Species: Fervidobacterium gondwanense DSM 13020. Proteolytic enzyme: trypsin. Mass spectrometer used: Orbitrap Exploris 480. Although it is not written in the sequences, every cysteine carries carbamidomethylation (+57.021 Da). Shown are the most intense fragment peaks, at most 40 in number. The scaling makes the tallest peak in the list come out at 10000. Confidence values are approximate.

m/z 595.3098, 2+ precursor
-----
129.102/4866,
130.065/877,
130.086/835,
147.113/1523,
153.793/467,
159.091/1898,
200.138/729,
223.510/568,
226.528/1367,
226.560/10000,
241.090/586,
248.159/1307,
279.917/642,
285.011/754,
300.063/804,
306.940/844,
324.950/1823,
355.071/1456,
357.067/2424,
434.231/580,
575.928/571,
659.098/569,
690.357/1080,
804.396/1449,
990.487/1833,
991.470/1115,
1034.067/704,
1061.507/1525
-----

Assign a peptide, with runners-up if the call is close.
KAWNGQAWTK
Conf.: secure, 99%

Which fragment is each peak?
y1-H2O at 129.102; y1-NH3 at 130.086; y1 at 147.113; imm W at 159.091; b2 at 200.138; y2 at 248.159; y6 at 690.357; y7 at 804.396; y8 at 990.487; y9 at 1061.507

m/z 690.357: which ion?
m/z 690.357: y6, the last 6 residues (GQAWTK), charge 1+.

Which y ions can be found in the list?
y1, y2, y6, y7, y8 and y9.